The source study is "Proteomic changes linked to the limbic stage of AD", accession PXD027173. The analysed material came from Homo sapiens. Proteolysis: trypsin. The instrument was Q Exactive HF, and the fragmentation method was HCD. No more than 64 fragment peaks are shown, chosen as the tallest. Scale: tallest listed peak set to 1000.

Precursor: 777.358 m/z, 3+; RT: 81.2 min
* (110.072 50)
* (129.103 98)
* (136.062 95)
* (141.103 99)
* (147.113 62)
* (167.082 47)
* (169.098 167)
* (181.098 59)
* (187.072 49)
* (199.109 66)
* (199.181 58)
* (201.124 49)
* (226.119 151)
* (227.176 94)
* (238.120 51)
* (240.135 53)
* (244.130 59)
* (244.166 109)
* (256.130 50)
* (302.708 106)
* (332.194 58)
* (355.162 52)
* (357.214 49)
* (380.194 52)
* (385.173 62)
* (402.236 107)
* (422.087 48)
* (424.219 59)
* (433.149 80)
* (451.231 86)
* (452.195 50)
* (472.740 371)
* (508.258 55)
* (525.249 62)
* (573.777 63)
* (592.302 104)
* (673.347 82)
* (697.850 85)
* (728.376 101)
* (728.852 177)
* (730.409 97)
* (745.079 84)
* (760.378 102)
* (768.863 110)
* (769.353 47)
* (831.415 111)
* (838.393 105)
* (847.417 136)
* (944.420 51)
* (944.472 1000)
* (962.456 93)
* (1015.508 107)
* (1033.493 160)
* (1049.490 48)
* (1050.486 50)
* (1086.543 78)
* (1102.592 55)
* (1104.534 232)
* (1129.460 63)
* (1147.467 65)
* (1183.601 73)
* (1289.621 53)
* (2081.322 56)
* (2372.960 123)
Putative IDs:
1. GSVLDS[Phospho]PAEGPGPAAPASEVEGQK | very likely, 90%
Modified residues: phosphorylation on S6 | Chemical formula: C95H153N26O40P | Theoretical neutral mass: 2329.0475 Da | Intensity explained: 53% | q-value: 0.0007 | Protein match: C-Jun-amino-terminal kinase-interacting protein 3 (MAPK8IP3, Q9UPT6) | Position in protein: 1255-1278 | Protein's organism: Homo sapiens | Observed mass: 2329.052 Da | Termini: one end was not made by the enzyme | Order not shown by the fragments: G1-V3, D5-E9, G10-G12, A17-E21, G22-Q23
Peaks accounted for: 129.103 y_1-H2O | 141.103 internal-PA-CO | 147.113 y_1 | 169.098 internal-PA | 187.072 internal-EG | 226.119 b_3-H2O | 238.120 internal-PAS-H2O | 240.135 internal-PAA | 244.130 b_3 | 256.130 internal-PAS | 332.194 y_3 | 355.162 internal-PAEG | 357.214 b_4 | 385.173 internal-PASE | 472.740 y_9(2+) | 508.258 y_10(2+) | 592.302 y_12(2+) | 697.850 y_15(2+) | 838.393 b_9-H3PO4 | 847.417 y_8 | 944.472 y_9 | 1015.508 y_10 | 1049.490 b_12-H3PO4 | 1050.486 b_12-H3PO4 13C | 1086.543 y_11 | 1129.460 b_12-H2O | 1147.467 b_12 | 1183.601 y_12